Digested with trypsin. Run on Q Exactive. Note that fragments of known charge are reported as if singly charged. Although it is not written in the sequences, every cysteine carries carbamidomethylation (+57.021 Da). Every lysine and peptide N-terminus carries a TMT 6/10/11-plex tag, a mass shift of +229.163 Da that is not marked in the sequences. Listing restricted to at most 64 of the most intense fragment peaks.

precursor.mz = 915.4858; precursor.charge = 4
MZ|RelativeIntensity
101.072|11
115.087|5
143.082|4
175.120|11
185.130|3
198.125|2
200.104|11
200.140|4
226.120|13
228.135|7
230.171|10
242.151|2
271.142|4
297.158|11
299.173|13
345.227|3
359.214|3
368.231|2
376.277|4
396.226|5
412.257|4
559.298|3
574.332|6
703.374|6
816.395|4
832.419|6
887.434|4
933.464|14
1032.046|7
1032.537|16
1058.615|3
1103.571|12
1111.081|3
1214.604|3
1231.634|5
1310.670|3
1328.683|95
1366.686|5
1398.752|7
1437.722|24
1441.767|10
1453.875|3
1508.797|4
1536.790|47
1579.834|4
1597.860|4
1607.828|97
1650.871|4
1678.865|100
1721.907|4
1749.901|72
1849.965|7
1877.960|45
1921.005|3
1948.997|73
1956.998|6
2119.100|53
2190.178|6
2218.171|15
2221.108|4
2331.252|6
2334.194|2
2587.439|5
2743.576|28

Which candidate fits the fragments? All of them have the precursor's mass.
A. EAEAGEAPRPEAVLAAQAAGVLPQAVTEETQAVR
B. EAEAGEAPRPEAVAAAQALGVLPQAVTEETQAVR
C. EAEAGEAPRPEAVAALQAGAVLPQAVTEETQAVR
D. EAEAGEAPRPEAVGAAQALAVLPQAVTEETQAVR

Candidate B.

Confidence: high, 99%
Fragment ions: 101.072 -> imm Q, 115.087 -> int AA-CO, 143.082 -> int AA, 175.120 -> y1+, 185.130 -> int AL, 198.125 -> int PQ-CO, 200.104 -> int AQ, 226.120 -> int PQ, 230.171 -> cleaved tag, 242.151 -> int AVA, 271.142 -> int AAQ, 297.158 -> int PQA, 299.173 -> int QAV, 345.227 -> y3+, 359.214 -> b1+, 396.226 -> int PQAV, 559.298 -> b3+, 574.332 -> y5+, 703.374 -> y6+, 816.395 -> b6+, 832.419 -> y7+, 887.434 -> b7+, 933.464 -> y8+, 1032.537 -> y9+, 1103.571 -> y10+, 1214.604 -> y11-NH3+, 1231.634 -> y11+, 1310.670 -> y12-H2O+, 1328.683 -> y12+, 1366.686 -> b11+, 1437.722 -> b12+, 1441.767 -> y13+, 1508.797 -> a13+, 1536.790 -> b13+, 1579.834 -> a14+, 1597.860 -> y15+, 1607.828 -> b14+, 1650.871 -> y33++, 1678.865 -> b15+, 1721.907 -> a16+, 1749.901 -> b16+, 1849.965 -> a17+, 1877.960 -> b17+, 1921.005 -> a18+, 1948.997 -> b18+, 2119.100 -> b20+, 2190.178 -> a21+, 2218.171 -> b21+, 2331.252 -> b22+